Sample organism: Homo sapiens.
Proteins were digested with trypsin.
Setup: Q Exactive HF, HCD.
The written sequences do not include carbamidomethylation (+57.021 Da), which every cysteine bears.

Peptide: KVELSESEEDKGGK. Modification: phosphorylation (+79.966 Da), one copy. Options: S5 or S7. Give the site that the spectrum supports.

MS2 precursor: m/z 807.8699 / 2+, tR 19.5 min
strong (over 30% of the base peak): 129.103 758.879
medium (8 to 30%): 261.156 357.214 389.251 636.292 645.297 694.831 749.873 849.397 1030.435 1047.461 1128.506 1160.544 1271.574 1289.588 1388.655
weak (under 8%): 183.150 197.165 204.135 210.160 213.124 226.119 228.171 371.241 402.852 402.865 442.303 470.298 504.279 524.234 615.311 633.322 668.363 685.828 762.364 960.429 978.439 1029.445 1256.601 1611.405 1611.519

Supporting ion data: y8 at 849.397 and y9 at 978.439. Fit: S5, not S7. The site of modification is S5; the peptide is KVELS[Phospho]ESEEDKGGK.

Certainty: secure
Interpreted peaks: 204.14 = y2, 261.16 = y3, 389.25 = y4, 504.28 = y5, 633.32 = y6, 762.36 = y7, 849.40 = y8, 978.44 = y9, 228.17 = b2, 357.21 = b3, 470.30 = b4, 129.10 = y1-H2O, 371.24 = y4-H2O, 615.31 = y6-H2O, 960.43 = y9-H2O, 1047.46 = y10-H3PO4, 524.23 = y10-H3PO4++, 1160.54 = y11-H3PO4, 1289.59 = y12-H3PO4, 645.30 = y12-H3PO4++, 1388.66 = y13-H3PO4, 694.83 = y13-H3PO4++, 210.16 = b2-H2O, 668.36 = b6-H3PO4, 1128.51 = b10-H3PO4, 1256.60 = b11-H3PO4, 685.83 = b13-H3PO4++, 442.30 = a4, 758.88 = parent-H3PO4++